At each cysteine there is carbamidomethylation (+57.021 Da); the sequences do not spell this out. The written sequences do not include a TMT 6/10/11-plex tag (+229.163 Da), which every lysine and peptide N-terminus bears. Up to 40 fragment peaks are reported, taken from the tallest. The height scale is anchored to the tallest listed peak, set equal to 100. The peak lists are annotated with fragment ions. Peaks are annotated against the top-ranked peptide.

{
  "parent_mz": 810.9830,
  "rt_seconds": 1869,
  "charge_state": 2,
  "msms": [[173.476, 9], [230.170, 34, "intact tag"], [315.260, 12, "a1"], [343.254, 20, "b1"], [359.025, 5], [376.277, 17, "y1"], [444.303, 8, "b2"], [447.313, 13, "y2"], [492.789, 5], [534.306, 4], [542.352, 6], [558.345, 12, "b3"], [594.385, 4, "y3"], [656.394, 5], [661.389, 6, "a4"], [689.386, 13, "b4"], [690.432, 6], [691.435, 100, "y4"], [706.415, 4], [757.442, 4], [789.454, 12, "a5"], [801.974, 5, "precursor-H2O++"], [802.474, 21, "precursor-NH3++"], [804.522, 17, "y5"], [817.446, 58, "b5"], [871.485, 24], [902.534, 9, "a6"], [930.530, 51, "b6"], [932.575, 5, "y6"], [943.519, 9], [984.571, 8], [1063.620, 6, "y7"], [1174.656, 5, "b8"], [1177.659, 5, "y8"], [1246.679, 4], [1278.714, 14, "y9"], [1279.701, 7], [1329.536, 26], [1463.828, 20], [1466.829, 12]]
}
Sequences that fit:
- ITNMQIPFAK (confidence 99%)
Modifications: only the fixed ones
Calculated mass: 1619.9475 Da
Precursor error: +2.4 ppm
Explained intensity: 74%
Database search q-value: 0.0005
Organism: Chlamydomonas reinhardtii
Observed mass: 1619.951 Da
Residues whose order the peaks leave open: none

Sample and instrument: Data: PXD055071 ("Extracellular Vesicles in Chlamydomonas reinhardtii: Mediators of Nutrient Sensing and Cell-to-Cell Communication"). The sample under study is from Chlamydomonas reinhardtii. Conditions of this sample: material: extracellular vesicles from culture medium. The digest was prepared with trypsin. Measured on Orbitrap Fusion (HCD).